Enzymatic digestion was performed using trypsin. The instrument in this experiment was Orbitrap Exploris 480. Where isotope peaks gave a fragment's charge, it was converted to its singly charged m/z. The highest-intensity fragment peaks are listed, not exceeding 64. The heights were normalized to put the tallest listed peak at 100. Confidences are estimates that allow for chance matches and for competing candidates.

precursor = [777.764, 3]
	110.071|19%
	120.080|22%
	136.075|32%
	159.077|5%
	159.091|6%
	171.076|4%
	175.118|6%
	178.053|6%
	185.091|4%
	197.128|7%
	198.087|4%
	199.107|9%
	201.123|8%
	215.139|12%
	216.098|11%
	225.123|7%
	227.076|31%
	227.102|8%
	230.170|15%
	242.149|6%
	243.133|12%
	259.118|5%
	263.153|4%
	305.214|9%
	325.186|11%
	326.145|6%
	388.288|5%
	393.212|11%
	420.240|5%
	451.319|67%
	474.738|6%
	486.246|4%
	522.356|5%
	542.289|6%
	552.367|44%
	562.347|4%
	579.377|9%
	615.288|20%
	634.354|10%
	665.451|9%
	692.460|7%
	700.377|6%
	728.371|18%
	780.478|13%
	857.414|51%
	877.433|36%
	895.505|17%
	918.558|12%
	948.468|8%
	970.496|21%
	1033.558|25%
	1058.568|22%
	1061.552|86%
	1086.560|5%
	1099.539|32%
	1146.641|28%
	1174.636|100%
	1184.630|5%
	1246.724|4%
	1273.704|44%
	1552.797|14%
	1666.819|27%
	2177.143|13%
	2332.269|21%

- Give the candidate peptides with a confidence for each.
  [TMTpro]-DRGEDALIVYDDLTK[TMTpro]
P(correct): 0.99
Could also be: none

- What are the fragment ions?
  1174.636 b8
1061.552 b7
451.319 y1
1273.704 b9
552.367 y2
877.433 b5
136.075 imm Y
1146.641 a8
1666.819 b12
1033.558 a7
1058.568 y6
895.505 y5
780.478 y4
215.139 internal-LT
305.214 whole tag
665.451 y3
948.468 b6
197.128 internal-LT-H2O
474.738 b6++
420.240 b1